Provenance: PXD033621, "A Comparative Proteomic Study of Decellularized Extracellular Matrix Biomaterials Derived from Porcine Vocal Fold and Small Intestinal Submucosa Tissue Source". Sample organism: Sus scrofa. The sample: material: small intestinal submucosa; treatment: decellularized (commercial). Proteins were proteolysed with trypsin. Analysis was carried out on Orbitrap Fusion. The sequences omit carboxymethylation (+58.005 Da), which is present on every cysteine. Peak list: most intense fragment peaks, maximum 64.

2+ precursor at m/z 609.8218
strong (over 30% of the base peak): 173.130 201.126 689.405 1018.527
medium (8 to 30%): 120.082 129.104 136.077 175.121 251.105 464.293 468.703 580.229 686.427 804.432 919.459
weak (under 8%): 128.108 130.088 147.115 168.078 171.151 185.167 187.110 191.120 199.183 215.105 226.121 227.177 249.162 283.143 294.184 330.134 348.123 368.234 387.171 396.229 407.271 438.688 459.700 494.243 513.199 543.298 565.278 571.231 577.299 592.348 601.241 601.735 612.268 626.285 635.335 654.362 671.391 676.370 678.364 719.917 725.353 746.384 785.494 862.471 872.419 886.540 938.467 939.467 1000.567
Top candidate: TVVDDPQGLFK
Conf.: confident
Modifications: none
Calculated mass: 1217.6292 Da
Bond coverage: 9 of 10
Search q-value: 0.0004
Measured neutral mass: 1217.629 Da
Assigned peaks:
m/z 147.115: y1
m/z 294.184: y2
m/z 407.271: y3
m/z 464.293: y4
m/z 592.348: y5
m/z 689.405: y6
m/z 804.432: y7
m/z 919.459: y8
m/z 1018.527: y9
m/z 201.126: b2
m/z 129.104: y1-H2O
m/z 130.088: y1-NH3
m/z 173.130: a2
m/z 187.110: int. VD-CO
m/z 215.105: int. VD
m/z 226.121: int. PQ
m/z 283.143: int. PQG
m/z 330.134: int. VDD
m/z 396.229: int. PQGL
m/z 543.298: int. PQGLF
m/z 120.082: immonium F